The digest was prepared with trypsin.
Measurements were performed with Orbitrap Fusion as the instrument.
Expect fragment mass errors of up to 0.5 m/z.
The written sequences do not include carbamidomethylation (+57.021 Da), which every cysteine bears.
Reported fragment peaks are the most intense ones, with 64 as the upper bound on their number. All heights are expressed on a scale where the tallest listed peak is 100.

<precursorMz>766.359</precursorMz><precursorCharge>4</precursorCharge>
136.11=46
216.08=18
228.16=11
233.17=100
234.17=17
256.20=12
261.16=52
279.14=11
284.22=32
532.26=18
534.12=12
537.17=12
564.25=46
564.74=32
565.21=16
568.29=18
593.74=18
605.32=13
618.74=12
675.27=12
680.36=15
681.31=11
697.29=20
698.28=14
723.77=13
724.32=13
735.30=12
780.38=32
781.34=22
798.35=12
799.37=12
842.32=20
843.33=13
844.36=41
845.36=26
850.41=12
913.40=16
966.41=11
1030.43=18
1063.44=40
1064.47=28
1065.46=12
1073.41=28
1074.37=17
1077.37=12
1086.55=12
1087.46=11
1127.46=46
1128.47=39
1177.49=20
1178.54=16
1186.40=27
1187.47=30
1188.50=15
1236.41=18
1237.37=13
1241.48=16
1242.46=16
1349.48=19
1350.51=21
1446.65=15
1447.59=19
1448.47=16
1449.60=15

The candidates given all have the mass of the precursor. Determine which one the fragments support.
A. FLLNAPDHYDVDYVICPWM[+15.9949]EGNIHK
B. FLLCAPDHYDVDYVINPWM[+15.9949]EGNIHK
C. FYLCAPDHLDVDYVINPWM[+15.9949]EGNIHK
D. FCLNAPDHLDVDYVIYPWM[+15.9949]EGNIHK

Select B (FLLCAPDHYDVDYVINPWM[+15.9949]EGNIHK). Matched b and y fragment ions: 12 for A, 16 for B, 12 for C and 11 for D.

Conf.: very high, 99%
Assignments: {"y2": 284.22, "y4++": 256.20, "y5": 568.29, "y6": 697.29, "y7": 844.36, "y8": 1030.43, "y9": 1127.46, "y9++": 564.25, "y10": 1241.48, "b2": 261.16, "b5": 605.32, "b12": 1446.65, "b12++": 724.32, "a2": 233.17, "immonium Y": 136.11, "y7 iso1": 845.36, "y9 iso1": 1128.47, "y10 iso1": 1242.46}